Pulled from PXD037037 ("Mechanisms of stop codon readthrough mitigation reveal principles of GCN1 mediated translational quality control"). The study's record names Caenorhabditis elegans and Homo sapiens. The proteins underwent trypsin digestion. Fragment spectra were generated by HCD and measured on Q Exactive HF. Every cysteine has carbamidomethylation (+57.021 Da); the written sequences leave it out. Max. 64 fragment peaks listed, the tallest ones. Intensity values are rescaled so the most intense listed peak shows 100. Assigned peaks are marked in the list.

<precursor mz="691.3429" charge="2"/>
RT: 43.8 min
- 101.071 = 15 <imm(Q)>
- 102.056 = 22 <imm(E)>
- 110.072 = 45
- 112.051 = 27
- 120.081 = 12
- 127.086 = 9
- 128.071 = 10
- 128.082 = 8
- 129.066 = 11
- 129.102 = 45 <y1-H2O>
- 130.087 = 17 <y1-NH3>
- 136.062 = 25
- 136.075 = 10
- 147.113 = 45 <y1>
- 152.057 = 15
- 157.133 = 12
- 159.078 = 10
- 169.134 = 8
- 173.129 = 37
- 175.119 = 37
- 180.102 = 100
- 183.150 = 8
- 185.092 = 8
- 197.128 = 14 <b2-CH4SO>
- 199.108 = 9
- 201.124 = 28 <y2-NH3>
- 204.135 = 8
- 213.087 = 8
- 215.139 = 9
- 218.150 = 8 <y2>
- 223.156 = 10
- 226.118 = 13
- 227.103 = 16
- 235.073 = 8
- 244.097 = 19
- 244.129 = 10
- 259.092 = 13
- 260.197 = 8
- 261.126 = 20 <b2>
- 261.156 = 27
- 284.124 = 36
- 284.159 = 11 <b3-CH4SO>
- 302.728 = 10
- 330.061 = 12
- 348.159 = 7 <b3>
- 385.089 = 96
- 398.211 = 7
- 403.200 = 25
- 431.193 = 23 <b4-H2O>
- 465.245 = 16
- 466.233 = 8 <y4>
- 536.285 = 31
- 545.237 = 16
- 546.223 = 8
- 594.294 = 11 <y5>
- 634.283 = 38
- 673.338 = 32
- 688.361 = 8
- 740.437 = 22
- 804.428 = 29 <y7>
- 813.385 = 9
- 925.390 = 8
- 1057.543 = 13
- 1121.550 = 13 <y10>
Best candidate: LM[Oxidation]STEPIQM[Oxidation]TAK
Assignment confidence: secure, 99%
Theoretical neutral mass: 1380.6629 Da; Mass error: +6.0 ppm; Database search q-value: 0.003; Source protein: Argonaute protein hrde-1 (hrde-1, Q09249); Position in protein: 536-547; Taxon: Caenorhabditis elegans; Neutral mass: 1380.671 Da